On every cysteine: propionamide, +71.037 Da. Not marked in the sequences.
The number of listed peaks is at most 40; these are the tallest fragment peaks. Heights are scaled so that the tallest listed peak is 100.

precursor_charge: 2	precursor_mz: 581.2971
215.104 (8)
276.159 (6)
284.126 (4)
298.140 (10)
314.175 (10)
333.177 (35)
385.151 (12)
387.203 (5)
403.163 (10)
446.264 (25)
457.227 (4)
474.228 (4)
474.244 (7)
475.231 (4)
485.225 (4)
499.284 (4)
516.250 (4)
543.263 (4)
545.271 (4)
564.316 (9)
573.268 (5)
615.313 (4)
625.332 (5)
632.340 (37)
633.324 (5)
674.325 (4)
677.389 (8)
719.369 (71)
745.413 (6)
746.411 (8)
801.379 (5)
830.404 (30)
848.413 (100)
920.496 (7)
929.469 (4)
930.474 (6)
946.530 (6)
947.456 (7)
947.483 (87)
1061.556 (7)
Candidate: DVVESWIGEK
Probability correct: 99%
Mods: none
Mass error: +7.1 ppm
Organism: Homo sapiens
Stretches of unproven order: D1-V2, E9-K10
Fragment annotation: b2 at 215.104, y2 at 276.159, b3 at 314.175, y3 at 333.177, internal ESW-H2O at 385.151, internal SWI at 387.203, internal ESW at 403.163, y4 at 446.264, y8(2+) at 474.244, y5-NH3 at 615.313, y5 at 632.340, y6 at 719.369, y7-H2O at 830.404, y7 at 848.413, y8-H2O at 929.469, y8-NH3 at 930.474, y8 at 947.483

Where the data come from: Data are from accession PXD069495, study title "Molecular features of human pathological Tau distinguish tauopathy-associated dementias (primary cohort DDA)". The sample was taken from Homo sapiens. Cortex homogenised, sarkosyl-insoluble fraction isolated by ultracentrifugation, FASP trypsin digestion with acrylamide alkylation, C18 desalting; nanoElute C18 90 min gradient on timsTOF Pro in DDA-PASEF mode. Protein digestion was performed with trypsin. MS instrument: timsTOF Pro.